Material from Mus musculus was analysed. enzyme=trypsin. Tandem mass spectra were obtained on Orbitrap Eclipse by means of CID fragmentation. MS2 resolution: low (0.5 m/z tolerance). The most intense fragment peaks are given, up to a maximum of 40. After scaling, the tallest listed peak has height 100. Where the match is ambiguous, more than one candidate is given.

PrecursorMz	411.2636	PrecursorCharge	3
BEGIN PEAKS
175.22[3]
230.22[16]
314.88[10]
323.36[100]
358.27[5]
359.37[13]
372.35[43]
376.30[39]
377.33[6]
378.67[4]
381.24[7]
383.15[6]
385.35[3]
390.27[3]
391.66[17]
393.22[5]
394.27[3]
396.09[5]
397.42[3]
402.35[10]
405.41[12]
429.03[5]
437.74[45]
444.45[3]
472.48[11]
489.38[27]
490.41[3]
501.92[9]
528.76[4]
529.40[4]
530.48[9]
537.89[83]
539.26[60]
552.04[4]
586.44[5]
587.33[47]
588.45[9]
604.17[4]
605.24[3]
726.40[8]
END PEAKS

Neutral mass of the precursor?
That works out to 1230.769 Da: (m/z − 1.00728) × 3.

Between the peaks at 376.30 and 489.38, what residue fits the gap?
Gap 113.08: leucine or isoleucine (L/I), residue mass 113.08.

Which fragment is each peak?
359.37 = y1-NH3+ | 372.35 = b5++ | 376.30 = y1+ | 377.33 = y1+ M+1 | 402.35 = y5++ | 405.41 = prec-H2O+++ | 437.74 = y6++ | 472.48 = y2-NH3+ | 489.38 = y2+ | 490.41 = y2+ M+1 | 586.44 = y3-NH3+

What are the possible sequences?
[+229.1629]-QAVTNLK[+229.1629], near certain

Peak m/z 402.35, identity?
m/z 402.35 is identified as y5++, representing the last 5 residues (VTNLK), charge 2+.